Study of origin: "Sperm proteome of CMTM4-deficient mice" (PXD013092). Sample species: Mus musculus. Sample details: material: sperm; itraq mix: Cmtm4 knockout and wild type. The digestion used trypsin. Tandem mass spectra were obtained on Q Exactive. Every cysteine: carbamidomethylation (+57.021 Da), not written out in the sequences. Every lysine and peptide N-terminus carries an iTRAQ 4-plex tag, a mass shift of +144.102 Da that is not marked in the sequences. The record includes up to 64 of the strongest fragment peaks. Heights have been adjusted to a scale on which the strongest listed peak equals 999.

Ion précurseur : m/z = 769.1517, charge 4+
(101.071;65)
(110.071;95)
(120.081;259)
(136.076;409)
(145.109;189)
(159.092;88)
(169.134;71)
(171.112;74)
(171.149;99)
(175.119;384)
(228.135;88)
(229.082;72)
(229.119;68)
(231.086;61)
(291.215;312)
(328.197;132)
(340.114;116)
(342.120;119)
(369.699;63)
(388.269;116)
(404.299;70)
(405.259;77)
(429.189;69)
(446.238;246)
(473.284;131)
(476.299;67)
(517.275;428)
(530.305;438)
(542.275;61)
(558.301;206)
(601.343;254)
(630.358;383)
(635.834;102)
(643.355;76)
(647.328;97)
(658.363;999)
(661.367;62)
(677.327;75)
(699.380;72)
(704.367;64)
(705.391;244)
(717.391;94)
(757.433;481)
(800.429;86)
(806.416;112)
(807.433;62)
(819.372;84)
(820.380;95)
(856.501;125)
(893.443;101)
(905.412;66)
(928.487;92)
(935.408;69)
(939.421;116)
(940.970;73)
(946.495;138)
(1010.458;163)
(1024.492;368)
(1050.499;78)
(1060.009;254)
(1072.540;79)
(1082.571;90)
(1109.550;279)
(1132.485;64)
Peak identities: 175.119 (y(1)) | 473.284 (y(5)) | 530.305 (y(6)) | 601.343 (y(7)) | 658.363 (y(8)) | 757.433 (y(9)) | 856.501 (y(10)) | 446.238 (b(3)) | 517.275 (b(4)) | 630.358 (b(5)) | 717.391 (b(6)) | 946.495 (b(8)) | 893.443 (b(15)^2) | 1024.492 (b(17)^2) | 1060.009 (b(18)^2) | 328.197 (y(3)-NH3) | 699.380 (b(6)-H2O) | 800.429 (b(7)-H2O) | 928.487 (b(8)-H2O) | 171.112 (int AV) | 228.135 (int VGA) | 677.327 (int PVVDHE) | 101.071 (Q immonium) | 110.071 (H immonium) | 120.081 (F immonium) | 136.076 (Y immonium) | 145.109 (intact tag)
Best candidate: VSDAISTQYPVVDHEFDAVVVGAGGAGLR (99%)
Intensity explained: 63% | Cleavages seen: 15 of 28 | Protein: Succinate dehydrogenase [ubiquinone] flavoprotein subunit, mitochondrial (Sdha, Q8K2B3) | Location: 47-75